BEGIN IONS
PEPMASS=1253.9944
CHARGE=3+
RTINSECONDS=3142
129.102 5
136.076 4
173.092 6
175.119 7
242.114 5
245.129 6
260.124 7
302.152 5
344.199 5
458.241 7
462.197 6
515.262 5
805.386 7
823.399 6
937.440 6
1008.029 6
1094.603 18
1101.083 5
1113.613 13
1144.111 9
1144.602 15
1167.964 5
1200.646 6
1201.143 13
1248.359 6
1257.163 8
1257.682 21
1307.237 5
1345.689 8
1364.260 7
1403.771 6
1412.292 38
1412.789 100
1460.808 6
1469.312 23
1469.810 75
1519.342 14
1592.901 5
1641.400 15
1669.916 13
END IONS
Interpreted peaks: [(175.119, "y1 +R"), (1345.689, "y11"), (1144.111, "y20++"), (1200.646, "y21++ +L"), (1257.163, "y22++ +L"), (1412.292, "y25++ +PNV"), (1469.312, "y26++ +N"), (173.092, "b2 +TA"), (260.124, "b3 +S"), (823.399, "b8"), (937.440, "b9 +N"), (1403.771, "y25-NH3++"), (242.114, "b3-H2O"), (462.197, "b5-H2O"), (805.386, "b8-H2O"), (302.152, "int. GPF"), (344.199, "int. PFV"), (458.241, "int. PFVN"), (136.076, "immonium Y"), (1201.143, "y21++ 13C"), (1412.789, "y25++ 13C"), (1469.810, "y26++ 13C")]
Top hit: TASYGPFVNPNVLLSSVNLQNAKTQEELQSLLER
Assignment confidence: probable, 90%
Mods: none
Chemical formula: C165H267N45O55
Precursor mass error: +3.6 ppm
Bond coverage: 9 of 33
Source protein: Uncharacterized protein (Amuc_1599, B2ULN2)
Residues: 458-491
Precursor neutral mass: 3758.961 Da
Order not fixed by the main ion series: T1-A2, Y4-V8, P10-V12, S15-K23, T24-E33

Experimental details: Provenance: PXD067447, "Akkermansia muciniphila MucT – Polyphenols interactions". Taxon: Akkermansia muciniphila ATCC BAA-835. The proteins underwent trypsin digestion. The mass spectrometer used was Orbitrap Exploris 480, with HCD as the fragmentation method.